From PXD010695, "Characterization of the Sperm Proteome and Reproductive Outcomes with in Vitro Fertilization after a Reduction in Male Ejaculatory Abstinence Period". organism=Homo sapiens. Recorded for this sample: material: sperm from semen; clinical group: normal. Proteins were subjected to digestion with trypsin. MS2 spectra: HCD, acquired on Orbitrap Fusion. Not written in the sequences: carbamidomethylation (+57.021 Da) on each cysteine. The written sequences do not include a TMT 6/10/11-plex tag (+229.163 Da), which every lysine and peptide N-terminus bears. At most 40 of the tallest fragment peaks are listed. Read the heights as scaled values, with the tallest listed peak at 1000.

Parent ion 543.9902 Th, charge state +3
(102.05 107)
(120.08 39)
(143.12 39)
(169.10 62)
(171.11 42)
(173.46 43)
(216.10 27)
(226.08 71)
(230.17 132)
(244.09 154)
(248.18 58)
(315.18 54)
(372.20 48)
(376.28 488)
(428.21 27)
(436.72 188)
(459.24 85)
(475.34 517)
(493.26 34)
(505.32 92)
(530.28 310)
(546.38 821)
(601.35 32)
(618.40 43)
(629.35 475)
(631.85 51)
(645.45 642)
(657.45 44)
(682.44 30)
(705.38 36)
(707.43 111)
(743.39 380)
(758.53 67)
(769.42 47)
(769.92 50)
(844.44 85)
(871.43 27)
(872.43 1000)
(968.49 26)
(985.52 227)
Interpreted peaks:
* 872.43 = b6
* 546.38 = y3
* 645.45 = y4
* 475.34 = y2
* 376.28 = y1
* 629.35 = b4
* 743.39 = b5
* 530.28 = b3
* 985.52 = b7
* 244.09 = int NE
* 230.17 = cleaved tag
* 102.05 = immonium E
* 459.24 = b2
* 844.44 = a6
* 226.08 = int NE-H2O
* 758.53 = y5
* 171.11 = int AV
* 143.12 = int AV-CO
* 601.35 = a4
* 216.10 = int NE-CO
* 968.49 = b7-NH3
Ranking:
* NDAVNEIVAVK	near certain, 99%
Mods: only the fixed ones | Molecular formula: C66[13C]8H126N16[15N]2O22 | Monoisotopic mass: 1628.9503 Da | Matched intensity: 84% | Protein: Prostate and testis expressed protein 1 (PATE1, Q8WXA2) | Protein positions: 27-37 | Taxon: Homo sapiens